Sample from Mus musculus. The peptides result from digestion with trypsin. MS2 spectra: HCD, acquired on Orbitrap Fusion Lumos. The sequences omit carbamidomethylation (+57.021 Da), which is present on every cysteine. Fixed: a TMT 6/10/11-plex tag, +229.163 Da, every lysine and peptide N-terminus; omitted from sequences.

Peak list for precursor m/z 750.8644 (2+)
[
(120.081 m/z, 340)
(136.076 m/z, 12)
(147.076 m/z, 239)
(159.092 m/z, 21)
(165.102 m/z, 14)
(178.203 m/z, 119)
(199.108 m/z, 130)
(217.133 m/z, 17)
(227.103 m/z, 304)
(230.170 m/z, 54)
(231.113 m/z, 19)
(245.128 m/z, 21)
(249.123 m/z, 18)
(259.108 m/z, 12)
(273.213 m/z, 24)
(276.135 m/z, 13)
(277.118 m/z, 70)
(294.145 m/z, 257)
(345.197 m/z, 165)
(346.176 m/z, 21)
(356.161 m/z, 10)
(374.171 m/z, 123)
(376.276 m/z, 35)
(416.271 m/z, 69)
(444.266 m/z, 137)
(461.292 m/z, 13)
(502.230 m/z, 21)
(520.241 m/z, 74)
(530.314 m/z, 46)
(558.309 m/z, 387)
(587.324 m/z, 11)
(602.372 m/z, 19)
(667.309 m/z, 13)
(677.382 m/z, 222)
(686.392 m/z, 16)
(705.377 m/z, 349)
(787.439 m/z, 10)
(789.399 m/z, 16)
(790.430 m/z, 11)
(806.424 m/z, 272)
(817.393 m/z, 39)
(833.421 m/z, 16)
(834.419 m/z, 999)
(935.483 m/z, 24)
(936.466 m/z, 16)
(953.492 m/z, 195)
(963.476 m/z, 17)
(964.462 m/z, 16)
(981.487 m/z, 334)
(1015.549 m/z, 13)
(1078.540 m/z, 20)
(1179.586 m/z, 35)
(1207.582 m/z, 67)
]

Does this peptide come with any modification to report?
No, none to report.

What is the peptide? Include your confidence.
DVNFEFPEFQ
Reliability: 0.99

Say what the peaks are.
y1 = 147.08 | y2 = 294.15 | y4 = 520.24 | y5 = 667.31 | b1 = 345.20 | b2 = 444.27 | b3 = 558.31 | b4 = 705.38 | b5 = 834.42 | b6 = 981.49 | b7 = 1078.54 | b8 = 1207.58 | y2-H2O = 276.14 | y2-NH3 = 277.12 | y4-H2O = 502.23 | b5-NH3 = 817.39 | b6-H2O = 963.48 | b6-NH3 = 964.46 | a2 = 416.27 | a3 = 530.31 | a4 = 677.38 | a5 = 806.42 | a6 = 953.49 | a8 = 1179.59 | int(PE-CO) = 199.11 | int(FP-CO) = 217.13 | int(PE) = 227.10 | int(FP) = 245.13 | int(EFP-H2O) = 356.16 | int(EFP) = 374.17 | imm. F = 120.08 | intact tag = 230.17

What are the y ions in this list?
y1, y2, y4 and y5.

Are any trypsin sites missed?
It has none.

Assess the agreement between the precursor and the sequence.
The calculated m/z comes out at 750.8641, for an error of +0.5 ppm.

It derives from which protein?
Small ribosomal subunit protein eS7 (Rps7, P62082), residues 184 to 193.